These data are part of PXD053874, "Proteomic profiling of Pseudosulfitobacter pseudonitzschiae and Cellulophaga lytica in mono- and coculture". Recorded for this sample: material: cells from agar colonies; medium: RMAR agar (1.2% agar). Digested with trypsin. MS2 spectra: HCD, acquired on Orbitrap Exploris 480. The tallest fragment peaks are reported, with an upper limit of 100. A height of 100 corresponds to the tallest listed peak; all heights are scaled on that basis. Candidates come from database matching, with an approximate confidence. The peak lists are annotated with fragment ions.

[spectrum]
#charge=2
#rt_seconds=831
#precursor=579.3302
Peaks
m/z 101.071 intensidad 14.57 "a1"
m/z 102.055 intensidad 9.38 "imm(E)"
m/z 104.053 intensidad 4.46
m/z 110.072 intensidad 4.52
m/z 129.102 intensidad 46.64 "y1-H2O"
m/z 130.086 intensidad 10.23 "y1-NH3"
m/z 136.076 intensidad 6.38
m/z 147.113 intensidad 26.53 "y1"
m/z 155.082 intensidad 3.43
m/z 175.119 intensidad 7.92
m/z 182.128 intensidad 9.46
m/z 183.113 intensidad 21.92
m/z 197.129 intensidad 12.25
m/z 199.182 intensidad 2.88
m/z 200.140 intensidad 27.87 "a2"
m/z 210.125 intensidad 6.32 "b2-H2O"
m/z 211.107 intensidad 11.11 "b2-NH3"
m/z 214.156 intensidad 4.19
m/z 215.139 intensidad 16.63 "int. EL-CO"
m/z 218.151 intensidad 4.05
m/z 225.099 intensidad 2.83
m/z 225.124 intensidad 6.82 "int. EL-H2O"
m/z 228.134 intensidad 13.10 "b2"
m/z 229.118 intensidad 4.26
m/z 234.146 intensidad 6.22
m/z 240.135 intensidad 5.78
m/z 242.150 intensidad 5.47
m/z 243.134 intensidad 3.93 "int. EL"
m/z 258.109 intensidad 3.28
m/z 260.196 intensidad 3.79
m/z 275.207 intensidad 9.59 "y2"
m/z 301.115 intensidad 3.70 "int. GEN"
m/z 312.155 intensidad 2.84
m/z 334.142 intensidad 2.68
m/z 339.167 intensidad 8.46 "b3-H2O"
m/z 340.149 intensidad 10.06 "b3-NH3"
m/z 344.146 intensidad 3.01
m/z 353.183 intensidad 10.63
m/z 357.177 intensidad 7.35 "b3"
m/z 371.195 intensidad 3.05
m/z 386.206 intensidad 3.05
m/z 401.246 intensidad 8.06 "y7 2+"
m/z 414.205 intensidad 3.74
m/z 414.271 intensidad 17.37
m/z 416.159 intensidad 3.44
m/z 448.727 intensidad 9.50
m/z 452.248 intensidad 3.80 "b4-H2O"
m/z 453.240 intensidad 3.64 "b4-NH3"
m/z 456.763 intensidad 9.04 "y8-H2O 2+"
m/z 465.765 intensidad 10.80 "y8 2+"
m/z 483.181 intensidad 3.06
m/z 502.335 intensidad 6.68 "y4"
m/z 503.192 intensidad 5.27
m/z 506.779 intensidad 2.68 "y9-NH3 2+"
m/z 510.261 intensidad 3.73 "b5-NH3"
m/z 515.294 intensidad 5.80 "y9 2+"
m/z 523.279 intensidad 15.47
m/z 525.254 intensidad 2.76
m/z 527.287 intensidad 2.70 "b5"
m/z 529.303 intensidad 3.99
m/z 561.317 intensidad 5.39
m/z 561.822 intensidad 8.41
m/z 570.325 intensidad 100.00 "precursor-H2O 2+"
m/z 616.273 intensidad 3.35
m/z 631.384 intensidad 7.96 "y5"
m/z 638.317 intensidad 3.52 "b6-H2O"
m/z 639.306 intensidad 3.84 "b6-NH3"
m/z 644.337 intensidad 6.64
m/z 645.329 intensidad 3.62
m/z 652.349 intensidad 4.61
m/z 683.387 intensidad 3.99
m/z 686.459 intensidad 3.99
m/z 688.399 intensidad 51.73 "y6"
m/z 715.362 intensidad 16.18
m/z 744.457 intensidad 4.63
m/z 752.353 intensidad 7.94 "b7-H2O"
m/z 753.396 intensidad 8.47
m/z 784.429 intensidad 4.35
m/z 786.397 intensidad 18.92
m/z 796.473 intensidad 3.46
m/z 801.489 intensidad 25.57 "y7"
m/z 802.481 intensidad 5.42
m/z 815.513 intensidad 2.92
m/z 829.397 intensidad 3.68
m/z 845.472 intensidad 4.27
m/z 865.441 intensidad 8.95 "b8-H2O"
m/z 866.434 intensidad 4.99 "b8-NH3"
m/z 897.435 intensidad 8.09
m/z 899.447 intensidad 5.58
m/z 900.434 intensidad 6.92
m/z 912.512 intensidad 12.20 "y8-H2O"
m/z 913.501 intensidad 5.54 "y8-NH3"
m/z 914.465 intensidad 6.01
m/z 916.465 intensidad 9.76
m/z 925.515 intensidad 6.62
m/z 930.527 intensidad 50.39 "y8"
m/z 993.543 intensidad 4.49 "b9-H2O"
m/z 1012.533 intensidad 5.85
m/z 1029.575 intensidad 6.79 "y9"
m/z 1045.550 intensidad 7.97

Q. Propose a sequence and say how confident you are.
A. QVELGENIKK
Confidence: 0.99
Likely also present: IDDEGKQILK, charge 2, m/z 579.82; its peaks: b2 229.118, y2 260.196, b3 344.146, y6 686.459, b8 899.447, b9 1012.533, y9 1045.550